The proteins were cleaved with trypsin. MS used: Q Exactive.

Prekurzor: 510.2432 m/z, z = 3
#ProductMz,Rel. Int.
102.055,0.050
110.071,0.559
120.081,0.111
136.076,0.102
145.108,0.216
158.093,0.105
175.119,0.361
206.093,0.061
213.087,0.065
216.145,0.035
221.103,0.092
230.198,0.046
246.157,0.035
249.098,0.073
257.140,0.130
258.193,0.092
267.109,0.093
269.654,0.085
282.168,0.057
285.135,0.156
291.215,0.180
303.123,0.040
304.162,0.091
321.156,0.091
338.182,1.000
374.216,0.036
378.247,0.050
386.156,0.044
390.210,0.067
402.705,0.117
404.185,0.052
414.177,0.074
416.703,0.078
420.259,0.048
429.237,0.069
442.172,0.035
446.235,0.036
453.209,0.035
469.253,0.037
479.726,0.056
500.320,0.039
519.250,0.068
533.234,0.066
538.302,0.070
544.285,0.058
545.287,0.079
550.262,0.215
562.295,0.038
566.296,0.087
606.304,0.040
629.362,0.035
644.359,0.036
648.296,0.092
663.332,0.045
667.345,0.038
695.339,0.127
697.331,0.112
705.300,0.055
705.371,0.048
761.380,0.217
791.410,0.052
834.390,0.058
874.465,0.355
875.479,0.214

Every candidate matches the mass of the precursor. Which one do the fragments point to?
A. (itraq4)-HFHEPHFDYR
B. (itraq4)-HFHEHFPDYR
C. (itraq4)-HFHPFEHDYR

B. b and y ions with a match: 8 for A, 11 for B and 6 for C.

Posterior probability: 99%
Peak labels: 338.18: y2; 110.07: H immonium; 175.12: y1; 145.11: whole tag; 550.26: y4; 285.14: internal-FH; 257.14: internal-FH-28; 695.34: b4; 697.33: y5; 120.08: F immonium; 158.09: y1-17; 136.08: Y immonium; 267.11: internal-HE; 321.16: y2-17; 566.30: b3; 416.70: b5(2+); 414.18: internal-FHE; 249.10: internal-HE-18; 538.30: a3; 429.24: b2; 533.23: y4-17; 213.09: internal-PD; 834.39: y6; 282.17: b1; 102.06: E immonium; 667.35: a4; 453.21: y3